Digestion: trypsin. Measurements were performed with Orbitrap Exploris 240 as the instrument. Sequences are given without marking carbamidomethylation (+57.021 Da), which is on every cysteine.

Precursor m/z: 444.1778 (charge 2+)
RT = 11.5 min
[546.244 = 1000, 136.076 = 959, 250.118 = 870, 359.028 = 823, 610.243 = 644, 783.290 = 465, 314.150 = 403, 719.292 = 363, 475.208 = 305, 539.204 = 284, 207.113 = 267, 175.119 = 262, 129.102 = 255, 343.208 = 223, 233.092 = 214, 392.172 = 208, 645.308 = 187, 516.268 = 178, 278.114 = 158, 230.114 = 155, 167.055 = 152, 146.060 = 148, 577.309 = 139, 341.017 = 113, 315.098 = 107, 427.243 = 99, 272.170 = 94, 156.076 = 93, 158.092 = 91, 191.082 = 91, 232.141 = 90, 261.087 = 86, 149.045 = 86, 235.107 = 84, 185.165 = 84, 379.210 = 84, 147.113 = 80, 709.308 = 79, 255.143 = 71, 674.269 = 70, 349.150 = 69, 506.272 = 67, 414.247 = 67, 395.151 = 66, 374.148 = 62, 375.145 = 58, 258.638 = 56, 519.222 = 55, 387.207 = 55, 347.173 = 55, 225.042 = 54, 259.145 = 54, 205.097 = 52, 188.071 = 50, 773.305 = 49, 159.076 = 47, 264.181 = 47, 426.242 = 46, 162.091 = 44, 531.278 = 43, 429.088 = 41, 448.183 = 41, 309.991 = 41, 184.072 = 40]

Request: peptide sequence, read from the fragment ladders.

At charge 2+, a precursor m/z of 444.1778 gives a neutral mass of 886.341 Da.

The y series goes from the C-terminus, and its starting value is water plus a proton (19.018):
y1 175.119: +156.101 = R
y2 232.141: +57.022 = G
y3 392.172: +160.031 = C(+57.02)
y4 539.204: +147.032 = M(+15.99)
y5 610.243: +71.039 = A
y6 773.305: +163.062 = Y
Gap between the last y ion and the whole peptide (MH+): 114.04 = N

b series, reading in from the N-terminus, initial value a proton (1.007):
b2 278.114: +277.107 = a gap, perhaps N + Y
b3 349.150: +71.036 = A

The peptide NYAM(ox)CGR is the match, with a theoretical mass of 886.343 Da.

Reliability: high, 99%
Ions assigned: 136.076 Y immonium; 158.092 y1-NH3; 175.119 y1; 232.141 y2; 250.118 a2; 261.087 b2-NH3; 278.114 b2; 349.150 b3; 375.145 y3-NH3; 392.172 y3; 475.208 y4-CH4SO; 539.204 y4; 546.244 y5-CH4SO; 610.243 y5; 709.308 y6-CH4SO; 773.305 y6